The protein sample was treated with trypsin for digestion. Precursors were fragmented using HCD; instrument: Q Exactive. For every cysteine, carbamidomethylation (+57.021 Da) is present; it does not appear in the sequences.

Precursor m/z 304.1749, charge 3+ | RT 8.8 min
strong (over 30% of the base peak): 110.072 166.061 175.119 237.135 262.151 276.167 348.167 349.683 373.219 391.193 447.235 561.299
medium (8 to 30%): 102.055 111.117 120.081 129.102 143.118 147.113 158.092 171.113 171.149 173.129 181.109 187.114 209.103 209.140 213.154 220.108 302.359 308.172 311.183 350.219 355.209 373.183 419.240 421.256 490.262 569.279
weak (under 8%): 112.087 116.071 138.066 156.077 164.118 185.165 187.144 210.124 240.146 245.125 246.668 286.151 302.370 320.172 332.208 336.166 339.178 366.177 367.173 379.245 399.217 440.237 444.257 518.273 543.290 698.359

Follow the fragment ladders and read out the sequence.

Precursor m/z 304.1749, charge 3+, neutral mass 909.503 Da.

Start at 19.018 (water plus a proton) and follow the y series from the C-terminus:
y1 175.119: +156.101 = R
y2 262.151: +87.032 = S
y3 391.193: +129.042 = E
y4 490.262: +99.069 = V
y5 561.299: +71.037 = A
y6 698.359: +137.060 = H
Between the last y ion and the whole peptide (MH+): 212.15 = maybe L/I + V; order not shown

Start at 1.007 (a proton) and follow the b series from the N-terminus:
b? 350.219: +349.212 = a gap, left open
b? 421.256: +71.037 = A

These steps get as far as (212.15 Da)HAVESR, leaving the gaps open.

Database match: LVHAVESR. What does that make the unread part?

LV weighs 212.152, for the gap of 212.15.
Whole peptide: calculated 909.503 Da, measured 909.503.

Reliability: very strong
Annotation: y5 = 561.299, Imm-H = 110.072, y2 = 262.151, y1 = 175.119, y3 = 391.193, y6²⁺ = 349.683, y4 = 490.262, b3 = 350.219, internal VHA = 308.172, b4 = 421.256, Imm-E = 102.055, y3-H2O = 373.183, y1-NH3 = 158.092, y5-H2O = 543.290, y7²⁺ = 399.217, a2 = 185.165, y2-NH3 = 245.125, Imm-R-NH3 = 112.087, y6 = 698.359, b3-H2O = 332.208